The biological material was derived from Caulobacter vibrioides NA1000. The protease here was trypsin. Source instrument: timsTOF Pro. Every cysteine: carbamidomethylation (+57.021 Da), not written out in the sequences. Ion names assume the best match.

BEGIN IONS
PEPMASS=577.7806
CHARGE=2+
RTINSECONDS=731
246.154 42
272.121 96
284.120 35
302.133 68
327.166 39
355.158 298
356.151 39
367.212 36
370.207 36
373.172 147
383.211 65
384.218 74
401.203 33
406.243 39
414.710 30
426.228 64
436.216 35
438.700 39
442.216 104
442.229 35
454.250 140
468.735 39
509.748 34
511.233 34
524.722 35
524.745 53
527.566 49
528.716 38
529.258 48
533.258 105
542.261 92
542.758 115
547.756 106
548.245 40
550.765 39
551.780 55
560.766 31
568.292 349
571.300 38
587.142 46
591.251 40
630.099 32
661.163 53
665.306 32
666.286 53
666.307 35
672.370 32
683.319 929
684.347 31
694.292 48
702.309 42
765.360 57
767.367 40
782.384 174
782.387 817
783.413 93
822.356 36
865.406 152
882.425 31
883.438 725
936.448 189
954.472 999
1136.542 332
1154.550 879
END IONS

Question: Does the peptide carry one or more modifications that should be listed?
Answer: Yes. What should be reported: deamidation on Q2.

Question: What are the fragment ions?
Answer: 246.15 (y2), 383.21 (y3), 454.25 (y4), 568.29 (y5), 683.32 (y6), 782.39 (y7), 883.44 (y8), 442.22 (y8(2+)), 954.47 (y9), 542.26 (y10(2+)), 272.12 (b3), 373.17 (b4), 665.31 (y6-H2O), 666.29 (y6-NH3), 765.36 (y7-NH3), 936.45 (y9-H2O), 468.74 (y9-H2O(2+)), 533.26 (y10-H2O(2+)), 355.16 (b4-H2O), 1154.55 (precursor), 284.12 (int. Q[+0.9840]AT-H2O), 302.13 (int. Q[+0.9840]AT), 401.20 (int. Q[+0.9840]ATV), 542.76 (y10(2+) 13C)

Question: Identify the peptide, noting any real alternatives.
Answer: AQ[+0.9840]ATVDNAHAR
Confidence: almost certain

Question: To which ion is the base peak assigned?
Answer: The peak at m/z 954.472 belongs to y9, i.e. the last 9 residues (ATVDNAHAR), charge 1+.

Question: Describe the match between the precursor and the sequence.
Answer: The calculated value is m/z 577.7811, and the resulting error is -0.8 ppm.

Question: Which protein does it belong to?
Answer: Inositol monophosphatase (CCNA_00309, A0A0H3C6H7), residues 52 to 62.